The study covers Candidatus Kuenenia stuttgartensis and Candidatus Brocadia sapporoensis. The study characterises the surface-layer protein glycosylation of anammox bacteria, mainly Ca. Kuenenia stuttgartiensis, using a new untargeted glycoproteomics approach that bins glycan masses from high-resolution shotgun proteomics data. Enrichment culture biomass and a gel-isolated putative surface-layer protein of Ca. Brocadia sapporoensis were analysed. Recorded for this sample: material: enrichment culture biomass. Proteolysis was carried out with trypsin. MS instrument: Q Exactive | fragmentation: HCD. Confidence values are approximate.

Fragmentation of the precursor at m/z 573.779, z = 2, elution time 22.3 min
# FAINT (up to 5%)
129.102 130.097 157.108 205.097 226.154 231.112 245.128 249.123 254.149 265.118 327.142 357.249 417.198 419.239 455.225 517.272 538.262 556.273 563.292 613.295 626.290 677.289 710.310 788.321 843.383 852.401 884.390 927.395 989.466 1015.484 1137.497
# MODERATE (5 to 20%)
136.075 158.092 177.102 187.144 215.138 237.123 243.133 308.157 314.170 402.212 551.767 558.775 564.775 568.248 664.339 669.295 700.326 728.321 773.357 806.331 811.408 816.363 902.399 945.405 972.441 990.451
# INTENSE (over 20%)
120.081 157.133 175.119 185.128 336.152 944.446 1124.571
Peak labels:
175.119 → y1 +R
419.239 → y3 +PF
563.292 → y5 +GS
664.339 → y6 +T
811.408 → y7 +F
538.262 → y9++ +LE[Cation:Na]
185.128 → b2 +AL
336.152 → b3 +E[Cation:Na]
728.321 → b7
972.441 → b9 +PF
157.108 → y1-H2O
158.092 → y1-NH3
402.212 → y3-NH3
945.405 → y8-NH3
710.310 → b7-H2O
157.133 → a2
308.157 → a3
700.326 → a7
944.446 → a9
564.775 → prec-H2O++
231.112 → internal FT-H2O
237.123 → internal LE[Cation:Na]-CO
245.128 → internal PF
249.123 → internal FT
265.118 → internal LE[Cation:Na]
120.081 → Imm-F
Matches:
  ALEFTGSPFR and a sodium ion in place of a proton (+21.982 Da), position not fixed by the fragments	probable